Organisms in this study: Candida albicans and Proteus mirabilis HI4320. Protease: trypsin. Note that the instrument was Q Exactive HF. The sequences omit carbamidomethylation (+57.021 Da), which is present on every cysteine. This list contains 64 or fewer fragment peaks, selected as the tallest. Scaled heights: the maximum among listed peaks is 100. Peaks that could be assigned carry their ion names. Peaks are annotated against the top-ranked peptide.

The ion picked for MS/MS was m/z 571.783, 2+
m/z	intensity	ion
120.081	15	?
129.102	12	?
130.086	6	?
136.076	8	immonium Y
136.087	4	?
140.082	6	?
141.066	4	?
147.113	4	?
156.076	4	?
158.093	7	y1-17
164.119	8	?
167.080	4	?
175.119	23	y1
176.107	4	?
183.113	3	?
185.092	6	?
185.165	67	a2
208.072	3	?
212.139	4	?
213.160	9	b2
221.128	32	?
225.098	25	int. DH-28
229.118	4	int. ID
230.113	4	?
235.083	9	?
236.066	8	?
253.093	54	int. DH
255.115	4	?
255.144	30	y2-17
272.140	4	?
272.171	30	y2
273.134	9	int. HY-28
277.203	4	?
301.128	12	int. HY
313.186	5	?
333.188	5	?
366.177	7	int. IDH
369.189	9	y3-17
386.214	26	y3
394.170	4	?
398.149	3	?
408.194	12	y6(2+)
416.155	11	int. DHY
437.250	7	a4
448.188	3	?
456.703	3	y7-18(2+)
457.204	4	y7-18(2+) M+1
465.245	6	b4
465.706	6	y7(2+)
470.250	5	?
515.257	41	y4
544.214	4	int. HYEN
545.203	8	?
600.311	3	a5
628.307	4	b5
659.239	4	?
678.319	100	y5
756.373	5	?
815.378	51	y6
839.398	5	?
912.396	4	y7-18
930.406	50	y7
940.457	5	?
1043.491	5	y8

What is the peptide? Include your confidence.
  VIDHYENPR (99%)

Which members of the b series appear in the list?
b2, b4 and b5.